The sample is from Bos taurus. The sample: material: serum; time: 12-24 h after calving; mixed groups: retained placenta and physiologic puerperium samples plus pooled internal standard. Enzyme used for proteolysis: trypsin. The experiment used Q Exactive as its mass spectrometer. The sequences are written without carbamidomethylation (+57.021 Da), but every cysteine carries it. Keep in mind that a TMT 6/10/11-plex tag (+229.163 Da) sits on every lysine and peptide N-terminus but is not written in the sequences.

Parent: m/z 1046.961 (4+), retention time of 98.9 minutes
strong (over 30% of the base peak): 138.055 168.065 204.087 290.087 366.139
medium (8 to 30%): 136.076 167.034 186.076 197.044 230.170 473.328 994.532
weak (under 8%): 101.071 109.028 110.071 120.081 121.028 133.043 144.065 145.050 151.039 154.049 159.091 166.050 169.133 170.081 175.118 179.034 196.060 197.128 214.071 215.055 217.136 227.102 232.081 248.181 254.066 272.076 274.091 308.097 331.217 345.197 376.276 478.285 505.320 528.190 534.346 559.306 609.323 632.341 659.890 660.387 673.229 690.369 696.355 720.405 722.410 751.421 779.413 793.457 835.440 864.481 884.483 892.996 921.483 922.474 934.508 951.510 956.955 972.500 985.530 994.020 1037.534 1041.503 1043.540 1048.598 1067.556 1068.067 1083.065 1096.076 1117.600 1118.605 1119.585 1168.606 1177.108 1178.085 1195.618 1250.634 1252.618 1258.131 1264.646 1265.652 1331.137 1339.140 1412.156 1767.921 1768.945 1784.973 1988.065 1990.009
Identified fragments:
- F immonium, 120.081
- ox HexNAc fragment, 138.055
- ox HexNAc fragment, 144.065
- W immonium, 159.091
- ox HexNAc-2H2O, 168.065
- ox HexNAc-H2O, 186.076
- ox HexNAc, 204.087
- intact tag, 230.170
- ox NeuGc-H2O, 290.087
- ox NeuGc, 308.097
- b1, 331.217
- ox HexHexNAc, 366.139
- y1, 376.276
- b2, 478.285
- ox Hex2HexNAc, 528.190
- y3, 534.346
- b3, 609.323
- b4, 722.410
- b5, 793.457
- b6, 864.481
- Y0 2+, 892.996
- y6, 921.483
- b7, 951.510
- Y1 2+, 994.532
- Y1+Fuc 2+, 1067.556
- Y1+Fuc 2+ isotope, 1068.067
- Y2 2+, 1096.076
- b8-H2O, 1119.585
- Y3 2+, 1177.108
- Y4 2+, 1258.131
- Y5 2+, 1339.140
- Y0, 1784.973
- Y1, 1988.065
Top candidate: TFMLAASWN[Glycan:HexNAc4Hex7Fuc1NeuGc1]GTK, 90%
Modifications: an N-glycan of composition HexNAc4Hex7Fuc1NeuGc1 on N9
Monoisotopic mass: 4183.8052 Da
Observed mass: 4183.815 Da